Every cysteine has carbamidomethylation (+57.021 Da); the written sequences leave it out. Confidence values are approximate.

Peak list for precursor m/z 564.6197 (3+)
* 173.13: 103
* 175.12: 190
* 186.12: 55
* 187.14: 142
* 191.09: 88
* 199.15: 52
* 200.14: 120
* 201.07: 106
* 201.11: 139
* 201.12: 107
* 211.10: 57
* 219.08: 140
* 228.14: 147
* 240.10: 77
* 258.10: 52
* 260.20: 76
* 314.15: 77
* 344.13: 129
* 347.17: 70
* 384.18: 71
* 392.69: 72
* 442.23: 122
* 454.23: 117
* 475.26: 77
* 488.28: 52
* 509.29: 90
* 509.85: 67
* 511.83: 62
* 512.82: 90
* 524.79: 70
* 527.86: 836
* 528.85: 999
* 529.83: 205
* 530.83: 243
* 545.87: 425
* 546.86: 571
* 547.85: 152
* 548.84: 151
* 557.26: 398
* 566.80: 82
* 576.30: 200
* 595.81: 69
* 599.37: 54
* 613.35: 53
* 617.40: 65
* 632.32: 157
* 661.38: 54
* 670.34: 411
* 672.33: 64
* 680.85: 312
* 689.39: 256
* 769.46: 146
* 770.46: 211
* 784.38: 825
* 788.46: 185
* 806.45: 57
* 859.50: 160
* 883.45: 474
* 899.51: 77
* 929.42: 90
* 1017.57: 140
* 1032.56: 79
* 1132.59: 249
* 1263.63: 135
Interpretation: MSIPMDGTAVITKGDR
Confidence: firm
Mods: none
Elemental formula: C70H122N20O24S2
Mass error: -0.6 ppm
Matched intensity: 27%
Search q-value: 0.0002
Protein: Calicin (CCIN, M3Z4A1)
Observed mass: 1690.837 Da
Peak labels: [(175.12, "y1"), (191.09, "a2"), (201.07, "b2-H2O"), (219.08, "b2"), (314.15, "b3-H2O"), (344.13, "int. PMD"), (347.17, "y3"), (454.23, "y13 3+"), (475.26, "y4"), (509.29, "y10 2+"), (566.80, "y11 2+"), (576.30, "y5"), (632.32, "y12 2+"), (672.33, "y13-NH3 2+"), (680.85, "y13 2+"), (689.39, "y6"), (788.46, "y7"), (859.50, "y8"), (1017.57, "y10"), (1132.59, "y11"), (1263.63, "y12")]

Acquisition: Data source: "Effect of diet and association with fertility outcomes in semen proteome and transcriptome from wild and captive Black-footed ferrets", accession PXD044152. Source organism: Mustela nigripes. The sample: material: semen (pooled by diet group); method: C18 nanoLC 60 min, Orbitrap Exploris 480, data-dependent acquisition. Proteins were subjected to digestion with trypsin.